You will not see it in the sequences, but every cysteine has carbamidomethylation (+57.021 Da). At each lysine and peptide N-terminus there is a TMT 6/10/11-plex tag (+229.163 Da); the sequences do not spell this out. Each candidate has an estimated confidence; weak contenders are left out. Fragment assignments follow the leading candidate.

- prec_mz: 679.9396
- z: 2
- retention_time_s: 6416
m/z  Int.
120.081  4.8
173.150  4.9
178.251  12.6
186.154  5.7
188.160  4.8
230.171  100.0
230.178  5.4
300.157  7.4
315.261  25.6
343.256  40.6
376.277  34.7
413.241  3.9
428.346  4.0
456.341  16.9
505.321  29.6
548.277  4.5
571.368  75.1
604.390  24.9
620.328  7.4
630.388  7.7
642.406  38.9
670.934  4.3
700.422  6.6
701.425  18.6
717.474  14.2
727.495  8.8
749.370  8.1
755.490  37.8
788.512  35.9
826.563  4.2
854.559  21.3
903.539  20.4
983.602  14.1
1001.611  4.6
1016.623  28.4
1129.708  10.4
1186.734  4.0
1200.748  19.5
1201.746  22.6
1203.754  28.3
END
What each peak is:
230.171	cleaved tag
300.157	int LDA
315.261	a1
343.256	b1
376.277	y1
413.241	int LDAL
428.346	a2
456.341	b2
505.321	y2
571.368	b3
604.390	y3
642.406	b4
670.934	parent-18(2+)
717.474	y4
727.495	a5
755.490	b5
788.512	y5
826.563	a6
854.559	b6
903.539	y6
983.602	b7
1016.623	y7
Possible peptides:
* LLDALVEK (99%)
Theoretical neutral mass: 1357.8586 Da
Precursor mass error: +4.4 ppm
Explained intensity: 77%
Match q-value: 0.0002
Protein match: DNA 3'-5' helicase (Dhaf_0641, B8FV60)
Location: 445-452
Measured neutral mass: 1357.865 Da
Order taken from the database: none

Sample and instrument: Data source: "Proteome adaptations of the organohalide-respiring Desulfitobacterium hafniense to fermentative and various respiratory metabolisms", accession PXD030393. The sample material stems from Desulfitobacterium hafniense DCB-2. The sample: strain: DCB-2; material: cells; extract: OFF-Gel peptide fraction; fraction: 02. Protein digestion was performed with trypsin. Spectra were acquired by HCD fragmentation; the instrument was Orbitrap Fusion Lumos.